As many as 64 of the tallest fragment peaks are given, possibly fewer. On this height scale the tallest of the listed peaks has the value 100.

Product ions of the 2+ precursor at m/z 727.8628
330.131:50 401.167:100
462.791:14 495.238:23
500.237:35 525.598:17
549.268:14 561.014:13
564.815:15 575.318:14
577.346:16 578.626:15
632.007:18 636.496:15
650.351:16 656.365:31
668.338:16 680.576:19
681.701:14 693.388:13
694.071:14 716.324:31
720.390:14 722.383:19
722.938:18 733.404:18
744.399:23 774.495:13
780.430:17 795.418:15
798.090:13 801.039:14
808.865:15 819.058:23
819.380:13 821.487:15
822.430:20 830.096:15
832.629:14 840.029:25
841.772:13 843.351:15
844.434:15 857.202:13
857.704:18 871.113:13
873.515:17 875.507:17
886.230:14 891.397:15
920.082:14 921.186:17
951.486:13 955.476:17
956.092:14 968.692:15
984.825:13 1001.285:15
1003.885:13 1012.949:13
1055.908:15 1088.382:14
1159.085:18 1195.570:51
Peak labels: b4 = 401.167; b11 = 1195.570; b3 = 330.131; b5 = 500.237; b7-H2O = 716.324; y6 = 650.351
Top hit: (+42.01)-TDAAVSFAKDFLAG (90%)
PTMs: acetylation on the N-terminus; Monoisotopic mass: 1453.7089 Da; Mass error: +1.5 ppm; Explained intensity: 23%; Bond coverage: 5 of 13; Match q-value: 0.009; Observed mass: 1453.711 Da; Order not shown by the fragments: T1-A3, S6-A8, K9-F11, L12-G14

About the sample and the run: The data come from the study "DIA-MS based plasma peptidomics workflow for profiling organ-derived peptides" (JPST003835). The sample is from Mus musculus. The sample: material: liver; extract: endogenous peptide extract. Note that the peptides were measured with no protease digestion. Data were collected on timsTOF HT.